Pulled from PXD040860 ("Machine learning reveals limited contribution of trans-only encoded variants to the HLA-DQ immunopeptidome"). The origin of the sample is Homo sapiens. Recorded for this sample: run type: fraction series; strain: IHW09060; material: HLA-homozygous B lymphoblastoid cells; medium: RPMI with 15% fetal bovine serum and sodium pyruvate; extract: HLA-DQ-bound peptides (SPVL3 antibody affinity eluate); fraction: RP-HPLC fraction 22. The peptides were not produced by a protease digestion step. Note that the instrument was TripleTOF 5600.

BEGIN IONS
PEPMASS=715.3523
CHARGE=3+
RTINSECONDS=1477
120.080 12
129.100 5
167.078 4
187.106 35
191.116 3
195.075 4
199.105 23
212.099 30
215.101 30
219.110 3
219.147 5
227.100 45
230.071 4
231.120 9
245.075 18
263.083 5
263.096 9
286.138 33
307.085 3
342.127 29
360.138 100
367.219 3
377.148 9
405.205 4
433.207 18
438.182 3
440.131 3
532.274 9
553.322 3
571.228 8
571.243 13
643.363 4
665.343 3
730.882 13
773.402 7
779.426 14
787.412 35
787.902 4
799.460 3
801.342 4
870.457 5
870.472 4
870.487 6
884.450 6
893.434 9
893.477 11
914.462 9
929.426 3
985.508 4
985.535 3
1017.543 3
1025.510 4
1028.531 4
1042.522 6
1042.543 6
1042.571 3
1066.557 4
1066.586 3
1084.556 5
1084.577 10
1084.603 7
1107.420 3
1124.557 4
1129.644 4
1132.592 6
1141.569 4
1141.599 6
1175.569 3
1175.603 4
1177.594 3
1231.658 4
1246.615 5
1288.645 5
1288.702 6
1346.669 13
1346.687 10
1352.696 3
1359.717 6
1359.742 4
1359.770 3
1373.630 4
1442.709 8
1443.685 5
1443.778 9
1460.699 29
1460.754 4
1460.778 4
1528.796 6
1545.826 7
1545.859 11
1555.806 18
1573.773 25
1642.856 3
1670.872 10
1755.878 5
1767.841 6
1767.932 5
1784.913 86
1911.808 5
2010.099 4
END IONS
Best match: DVAFVKHSTVFDNLPNPED (secure)
Calculated mass: 2143.0222 Da | Cleavages seen: 14 of 18 | Source protein: Serotransferrin (TF, Q29443) | Organism: Bos taurus
Peak identities: imm F = 120.080, a2 = 187.106, internal AF-CO = 191.116, internal PE-CO = 199.105, internal PN = 212.099, b2 = 215.101, internal AF = 219.110, internal PE = 227.100, y2-H2O = 245.075, y2 = 263.083, b3 = 286.138, y3-H2O = 342.127, y3 = 360.138, internal FDN = 377.148, b4 = 433.207, b5 = 532.274, y5 = 571.243, b6-NH3 = 643.363, b12-NH3++ = 665.343, b13++ = 730.882, b7-H2O = 779.426, b14++ = 787.412, b14++ 13C = 787.902, b8 = 884.450, b9 = 985.508, b10-H2O = 1066.557, b10 = 1084.577, b11 = 1231.658, b12 = 1346.669, b13-H2O = 1442.709, b13-NH3 = 1443.685, b13 = 1460.699, b14-H2O = 1555.806, b14 = 1573.773, a15 = 1642.856, b15 = 1670.872, b16-NH3 = 1767.841, b16 = 1784.913